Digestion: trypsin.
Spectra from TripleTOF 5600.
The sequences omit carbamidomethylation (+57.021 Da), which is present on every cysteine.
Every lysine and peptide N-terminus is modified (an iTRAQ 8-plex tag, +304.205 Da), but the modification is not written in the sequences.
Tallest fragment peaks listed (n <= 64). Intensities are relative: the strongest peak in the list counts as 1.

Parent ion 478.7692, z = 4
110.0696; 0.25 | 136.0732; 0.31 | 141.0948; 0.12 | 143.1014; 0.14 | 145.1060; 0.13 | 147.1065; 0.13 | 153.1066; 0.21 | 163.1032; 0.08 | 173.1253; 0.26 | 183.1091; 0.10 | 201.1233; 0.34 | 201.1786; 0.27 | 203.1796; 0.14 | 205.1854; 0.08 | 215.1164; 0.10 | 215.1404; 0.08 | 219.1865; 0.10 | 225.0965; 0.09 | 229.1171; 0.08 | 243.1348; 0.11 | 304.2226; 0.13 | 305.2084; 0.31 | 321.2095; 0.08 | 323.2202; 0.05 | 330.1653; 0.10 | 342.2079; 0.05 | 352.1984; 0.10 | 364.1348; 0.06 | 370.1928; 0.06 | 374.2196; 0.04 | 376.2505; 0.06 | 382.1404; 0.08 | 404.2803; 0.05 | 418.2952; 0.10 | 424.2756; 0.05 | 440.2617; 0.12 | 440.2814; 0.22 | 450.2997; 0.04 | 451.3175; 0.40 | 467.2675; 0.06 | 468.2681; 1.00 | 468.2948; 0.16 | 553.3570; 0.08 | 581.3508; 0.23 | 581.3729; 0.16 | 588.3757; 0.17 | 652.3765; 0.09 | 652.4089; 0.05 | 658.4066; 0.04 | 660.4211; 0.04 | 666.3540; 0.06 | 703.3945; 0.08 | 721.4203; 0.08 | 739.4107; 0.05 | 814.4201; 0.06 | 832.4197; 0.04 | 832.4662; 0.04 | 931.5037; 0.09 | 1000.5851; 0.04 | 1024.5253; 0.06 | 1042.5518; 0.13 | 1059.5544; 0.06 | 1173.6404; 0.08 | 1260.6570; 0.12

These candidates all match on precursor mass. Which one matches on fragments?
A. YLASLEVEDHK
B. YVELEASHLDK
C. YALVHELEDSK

A, YLASLEVEDHK.

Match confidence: 99%
Peaks accounted for:
m/z 451.3175: y1
m/z 588.3757: y2
m/z 703.3945: y3
m/z 352.1984: y3++
m/z 931.5037: y5
m/z 1173.6404: y7
m/z 1260.6570: y8
m/z 666.3540: y9++
m/z 468.2681: b1
m/z 581.3508: b2
m/z 652.4089: b3
m/z 739.4107: b4
m/z 814.4201: y4-H2O
m/z 1042.5518: y6-H2O
m/z 721.4203: b4-H2O
m/z 440.2814: a1
m/z 553.3570: a2
m/z 173.1253: internal-SL-CO
m/z 183.1091: internal-SL-H2O
m/z 201.1233: internal-SL
m/z 229.1171: internal-EV
m/z 330.1653: internal-SLE
m/z 110.0696: immonium H
m/z 136.0732: immonium Y
m/z 305.2084: tag ion